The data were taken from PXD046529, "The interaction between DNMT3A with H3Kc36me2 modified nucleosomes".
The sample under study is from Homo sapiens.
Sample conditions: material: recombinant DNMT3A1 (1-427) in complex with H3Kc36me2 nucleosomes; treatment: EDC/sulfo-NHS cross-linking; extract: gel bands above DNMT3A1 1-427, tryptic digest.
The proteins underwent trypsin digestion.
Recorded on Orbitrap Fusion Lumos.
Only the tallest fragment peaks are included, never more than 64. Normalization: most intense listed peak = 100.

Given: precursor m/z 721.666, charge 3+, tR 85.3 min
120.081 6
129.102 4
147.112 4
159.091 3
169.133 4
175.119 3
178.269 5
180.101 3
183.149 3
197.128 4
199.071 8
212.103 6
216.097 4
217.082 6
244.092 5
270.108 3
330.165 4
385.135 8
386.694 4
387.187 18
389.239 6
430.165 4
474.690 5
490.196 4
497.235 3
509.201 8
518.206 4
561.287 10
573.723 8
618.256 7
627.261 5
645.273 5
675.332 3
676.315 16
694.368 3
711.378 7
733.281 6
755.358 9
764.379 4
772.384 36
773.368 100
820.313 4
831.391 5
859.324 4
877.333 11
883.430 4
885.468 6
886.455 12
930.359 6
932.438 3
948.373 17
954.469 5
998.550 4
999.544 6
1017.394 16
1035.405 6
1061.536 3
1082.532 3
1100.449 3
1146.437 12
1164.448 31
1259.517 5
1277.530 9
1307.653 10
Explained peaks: y1-H2O at 129.102, y1 at 147.112, SE-H2O internal at 199.071, SGA internal at 216.097, SE internal at 217.082, QD internal at 244.092, PN[Deamidated]G internal at 270.108, SEL internal at 330.165, PN[Deamidated]GD internal at 385.135, y7^2 at 387.187, y3 at 389.239, b5 at 490.196, y5 at 561.287, b6 at 618.256, PN[Deamidated]GDLE internal at 627.261, y6 at 676.315, b7 at 733.281, y7-H2O at 755.358, y7 at 773.368, b8 at 820.313, b9-H2O at 859.324, b9 at 877.333, y8 at 886.455, b10-H2O at 930.359, b10 at 948.373, y9 at 999.544, b11-H2O at 1017.394, b11 at 1035.405, b12-CH4SO at 1100.449, b12-H2O at 1146.437, b12 at 1164.448, b13-H2O at 1259.517, b13 at 1277.530
Top candidate: SPSM[Oxidation]AQDSGASELLPN[Deamidated]GDLEK (confidence 80%); alternatively SP[Oxidation]SMAQDSGASELLPN[Deamidated]GDLEK (confidence 15%)
The doubt is over which residue is modified.
Species: Homo sapiens
Neutral mass: 2161.976 Da